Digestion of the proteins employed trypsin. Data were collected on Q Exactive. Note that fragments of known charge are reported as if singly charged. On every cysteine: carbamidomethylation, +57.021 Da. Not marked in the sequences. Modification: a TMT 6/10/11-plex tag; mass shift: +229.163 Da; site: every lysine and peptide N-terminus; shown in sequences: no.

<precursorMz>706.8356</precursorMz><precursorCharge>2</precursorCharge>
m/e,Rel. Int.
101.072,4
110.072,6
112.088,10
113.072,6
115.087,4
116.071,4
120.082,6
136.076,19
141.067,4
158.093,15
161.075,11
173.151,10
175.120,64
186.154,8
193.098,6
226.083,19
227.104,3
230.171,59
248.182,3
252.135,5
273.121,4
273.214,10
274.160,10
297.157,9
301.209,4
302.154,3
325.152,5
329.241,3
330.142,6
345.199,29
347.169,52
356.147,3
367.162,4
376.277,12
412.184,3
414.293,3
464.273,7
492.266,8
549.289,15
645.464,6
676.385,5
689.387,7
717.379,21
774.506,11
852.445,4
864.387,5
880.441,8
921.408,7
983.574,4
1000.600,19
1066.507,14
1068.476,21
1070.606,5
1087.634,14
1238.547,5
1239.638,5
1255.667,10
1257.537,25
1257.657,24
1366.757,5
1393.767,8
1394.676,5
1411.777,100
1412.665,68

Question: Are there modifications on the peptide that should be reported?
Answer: No, none.

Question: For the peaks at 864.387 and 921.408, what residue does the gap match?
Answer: Between the peaks lies a gap of 57.021, matching glycine (G), for which the residue mass is 57.021.

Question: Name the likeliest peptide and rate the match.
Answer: DFGPAYADGDR
Confidence: 99%

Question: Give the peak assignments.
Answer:
mz,ion
112.088,imm(R-NH3)
120.082,imm(F)
136.076,imm(Y)
158.093,y1-NH3
175.120,y1
230.171,cleaved tag
273.121,y2-NH3
330.142,y3-NH3
345.199,b1
347.169,y3
464.273,a2
492.266,b2
549.289,b3
689.387,a5
717.379,b5
852.445,a6
864.387,y8
880.441,b6
921.408,y9
1066.507,b8
1068.476,y10
1238.547,b10
1412.665,precursor

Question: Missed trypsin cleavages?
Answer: There are none.

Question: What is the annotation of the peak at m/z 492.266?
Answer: The peak at m/z 492.266 is the ion b2, which here means the first 2 residues (DF), charge 1+.

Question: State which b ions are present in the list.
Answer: b1, b2, b3, b5, b6, b8 and b10.

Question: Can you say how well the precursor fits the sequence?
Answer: The error is -0.3 ppm relative to the theoretical m/z of 706.8358.